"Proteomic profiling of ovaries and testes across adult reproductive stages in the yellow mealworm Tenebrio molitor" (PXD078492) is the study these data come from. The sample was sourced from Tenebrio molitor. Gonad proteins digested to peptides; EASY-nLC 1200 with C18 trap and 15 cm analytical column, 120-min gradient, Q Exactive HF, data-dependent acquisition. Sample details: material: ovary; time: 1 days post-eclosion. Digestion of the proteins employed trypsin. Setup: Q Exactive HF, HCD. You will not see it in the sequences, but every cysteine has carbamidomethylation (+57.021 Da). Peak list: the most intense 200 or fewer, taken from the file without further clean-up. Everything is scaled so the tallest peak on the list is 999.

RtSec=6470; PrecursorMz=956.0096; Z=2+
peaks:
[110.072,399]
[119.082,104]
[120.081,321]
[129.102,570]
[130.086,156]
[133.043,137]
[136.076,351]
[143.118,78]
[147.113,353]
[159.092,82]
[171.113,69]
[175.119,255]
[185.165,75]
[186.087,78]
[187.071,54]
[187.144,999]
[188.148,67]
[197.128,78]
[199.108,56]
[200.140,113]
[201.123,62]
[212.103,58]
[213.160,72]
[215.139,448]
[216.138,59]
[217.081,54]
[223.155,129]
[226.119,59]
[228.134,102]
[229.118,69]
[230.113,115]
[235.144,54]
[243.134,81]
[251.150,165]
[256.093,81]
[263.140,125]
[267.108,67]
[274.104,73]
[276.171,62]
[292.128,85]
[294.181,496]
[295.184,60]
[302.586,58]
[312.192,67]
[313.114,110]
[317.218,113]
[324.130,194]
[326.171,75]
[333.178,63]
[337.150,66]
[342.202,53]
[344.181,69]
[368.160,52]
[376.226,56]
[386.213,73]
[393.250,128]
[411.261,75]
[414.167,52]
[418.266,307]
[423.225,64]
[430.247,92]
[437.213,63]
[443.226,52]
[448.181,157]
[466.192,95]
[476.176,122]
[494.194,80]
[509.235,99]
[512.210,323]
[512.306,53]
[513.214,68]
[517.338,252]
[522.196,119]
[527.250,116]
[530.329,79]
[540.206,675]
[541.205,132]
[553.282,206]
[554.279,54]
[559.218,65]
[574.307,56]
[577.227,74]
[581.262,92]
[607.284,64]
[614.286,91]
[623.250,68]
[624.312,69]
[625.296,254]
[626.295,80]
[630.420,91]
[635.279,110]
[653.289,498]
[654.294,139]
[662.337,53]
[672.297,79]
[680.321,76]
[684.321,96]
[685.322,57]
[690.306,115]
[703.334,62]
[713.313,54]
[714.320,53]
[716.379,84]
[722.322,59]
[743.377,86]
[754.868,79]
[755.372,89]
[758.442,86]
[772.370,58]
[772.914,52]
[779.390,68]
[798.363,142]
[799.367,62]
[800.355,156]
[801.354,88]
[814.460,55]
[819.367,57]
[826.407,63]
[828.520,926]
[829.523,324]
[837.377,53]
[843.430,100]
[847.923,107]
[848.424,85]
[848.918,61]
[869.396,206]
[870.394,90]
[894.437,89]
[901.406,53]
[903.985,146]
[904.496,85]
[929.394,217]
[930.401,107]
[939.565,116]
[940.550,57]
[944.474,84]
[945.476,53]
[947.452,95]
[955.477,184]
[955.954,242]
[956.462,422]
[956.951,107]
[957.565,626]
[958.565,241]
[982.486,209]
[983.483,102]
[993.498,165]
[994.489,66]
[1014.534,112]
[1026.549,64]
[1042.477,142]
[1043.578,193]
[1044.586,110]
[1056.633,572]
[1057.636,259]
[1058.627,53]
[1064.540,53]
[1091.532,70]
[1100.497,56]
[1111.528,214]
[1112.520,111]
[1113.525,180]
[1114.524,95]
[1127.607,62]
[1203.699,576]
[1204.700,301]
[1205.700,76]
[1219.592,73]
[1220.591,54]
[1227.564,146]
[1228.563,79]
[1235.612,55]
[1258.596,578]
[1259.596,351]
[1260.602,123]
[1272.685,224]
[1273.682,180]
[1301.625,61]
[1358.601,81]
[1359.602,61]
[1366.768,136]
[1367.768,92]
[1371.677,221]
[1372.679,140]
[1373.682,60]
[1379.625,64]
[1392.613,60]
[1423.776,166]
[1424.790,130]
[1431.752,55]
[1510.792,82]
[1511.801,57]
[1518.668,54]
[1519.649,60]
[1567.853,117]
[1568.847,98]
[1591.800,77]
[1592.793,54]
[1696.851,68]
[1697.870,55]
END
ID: TIEGSGYFVEPTIVTGLK (0.99)
Modified residues: none
Precursor mass error: +0.5 ppm
Matched intensity: 33%
Cleavages seen: 12 of 17
Neutral mass: 1910.005 Da
Stretches of unproven order: T1-I2, G4-S5, V9-E10, P11-T12, G16-L17
Fragment ions:
  187.144 a2
  828.520 y8
  1203.699 y11
  1056.633 y10
  129.102 y1-H2O
  294.181 internal-PTI-H2O
  215.139 b2
  147.113 y1
  136.076 immonium Y
  829.523 y8 isotope
  120.081 immonium F
  418.266 y4
  1204.700 y11 isotope
  1057.636 y10 isotope
  517.338 y5
  1423.776 y13
  130.086 y1-NH3
  1366.768 y12
  1424.790 y13 isotope
  1567.853 y15
  527.250 b6-H2O
  690.306 b7-H2O
  317.218 y3
  1568.847 y15 isotope
  1367.768 y12 isotope
  630.420 y6
  256.093 internal-EGS-H2O
  197.128 b2-H2O
  1205.700 y11 2nd isotope
  326.171 b3-H2O
  411.261 internal-PTIV
  274.104 internal-EGS
  344.181 b3
  188.148 a2 isotope
  312.192 internal-PTI
  295.184 internal-PTI-H2O isotope
  512.306 internal-PTIVT
  837.377 b8-H2O
  368.160 internal-GYF